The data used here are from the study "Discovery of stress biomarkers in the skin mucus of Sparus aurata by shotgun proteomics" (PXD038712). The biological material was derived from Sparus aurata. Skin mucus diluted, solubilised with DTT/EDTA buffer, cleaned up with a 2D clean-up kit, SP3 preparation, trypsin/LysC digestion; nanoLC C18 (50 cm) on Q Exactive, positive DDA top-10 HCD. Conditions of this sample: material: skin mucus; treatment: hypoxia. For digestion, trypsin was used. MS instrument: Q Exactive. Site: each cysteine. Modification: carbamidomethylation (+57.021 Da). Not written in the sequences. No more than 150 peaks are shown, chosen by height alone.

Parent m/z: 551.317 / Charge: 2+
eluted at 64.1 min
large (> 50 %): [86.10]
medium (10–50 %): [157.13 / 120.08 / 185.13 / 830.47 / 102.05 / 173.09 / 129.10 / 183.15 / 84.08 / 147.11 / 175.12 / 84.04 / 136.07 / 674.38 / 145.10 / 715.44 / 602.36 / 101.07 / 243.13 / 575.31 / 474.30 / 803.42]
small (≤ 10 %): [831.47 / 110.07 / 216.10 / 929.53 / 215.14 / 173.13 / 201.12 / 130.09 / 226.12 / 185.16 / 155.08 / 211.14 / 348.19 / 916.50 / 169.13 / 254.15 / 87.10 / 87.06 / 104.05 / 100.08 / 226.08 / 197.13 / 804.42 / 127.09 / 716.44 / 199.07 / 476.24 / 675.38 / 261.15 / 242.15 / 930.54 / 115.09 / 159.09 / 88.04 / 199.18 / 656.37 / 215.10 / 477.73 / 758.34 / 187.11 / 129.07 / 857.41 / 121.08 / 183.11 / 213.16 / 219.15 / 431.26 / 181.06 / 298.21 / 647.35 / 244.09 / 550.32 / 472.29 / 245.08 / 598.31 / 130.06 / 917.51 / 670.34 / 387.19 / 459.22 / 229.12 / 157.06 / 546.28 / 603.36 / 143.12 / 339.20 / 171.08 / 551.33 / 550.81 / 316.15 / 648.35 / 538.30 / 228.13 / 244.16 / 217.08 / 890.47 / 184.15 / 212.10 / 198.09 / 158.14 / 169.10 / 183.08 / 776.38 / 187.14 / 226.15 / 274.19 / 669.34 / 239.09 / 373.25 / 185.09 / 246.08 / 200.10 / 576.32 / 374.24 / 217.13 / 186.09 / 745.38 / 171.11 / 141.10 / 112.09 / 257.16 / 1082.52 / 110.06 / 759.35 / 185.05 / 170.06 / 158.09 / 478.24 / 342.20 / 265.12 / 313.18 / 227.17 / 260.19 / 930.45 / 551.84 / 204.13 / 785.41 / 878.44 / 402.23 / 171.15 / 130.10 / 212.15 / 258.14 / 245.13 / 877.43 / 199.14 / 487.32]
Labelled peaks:
mz,ion
175.12,y(1)
274.19,y(2)
373.25,y(3)
474.30,y(4)
602.36,y(5)
715.44,y(6)
830.47,y(7)
929.53,y(8)
173.09,b(2)
387.19,b(4)
158.09,y(1)-17
257.16,y(2)-17
155.08,b(2)-18
254.15,b(3)-18
145.10,a(2)
244.16,a(3)
316.15,internal TVD
84.04,imm. Q-17
86.10,imm. L/I
88.04,imm. D
101.07,imm. Q
112.09,imm. R-17
87.10,imm. L/I isotope
603.36,y(5) isotope
716.44,y(6) isotope
831.47,y(7) isotope
930.54,y(8) isotope
Proposed sequence: ATVDLQTVVR (high)
Molecular formula: C47H84N14O16; Bond coverage: 8 of 9; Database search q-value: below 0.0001; Order taken from the database: A1-T2